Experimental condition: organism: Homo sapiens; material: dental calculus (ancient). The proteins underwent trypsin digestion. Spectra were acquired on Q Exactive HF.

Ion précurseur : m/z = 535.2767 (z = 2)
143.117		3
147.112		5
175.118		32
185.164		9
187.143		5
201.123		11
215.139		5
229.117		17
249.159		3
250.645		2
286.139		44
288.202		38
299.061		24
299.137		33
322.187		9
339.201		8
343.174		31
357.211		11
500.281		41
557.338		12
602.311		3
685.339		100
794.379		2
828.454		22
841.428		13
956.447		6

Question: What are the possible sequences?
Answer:
1) IDGVPHEFR (prob. 98%)

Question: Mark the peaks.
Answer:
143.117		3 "none"
147.112		5 "none"
175.118		32 "y1"
185.164		9 "none"
187.143		5 "none"
201.123		11 "a2"
215.139		5 "none"
229.117		17 "b2"
249.159		3 "none"
250.645		2 "none"
286.139		44 "b3"
288.202		38 "none"
299.061		24 "none"
299.137		33 "none"
322.187		9 "y2"
339.201		8 "none"
343.174		31 "y5++"
357.211		11 "none"
500.281		41 "none"
557.338		12 "none"
602.311		3 "none"
685.339		100 "y5"
794.379		2 "none"
828.454		22 "none"
841.428		13 "y7"
956.447		6 "y8"

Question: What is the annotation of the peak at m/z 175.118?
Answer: The signal at m/z 175.118 is annotated y1: the last residue (R), charge 1+.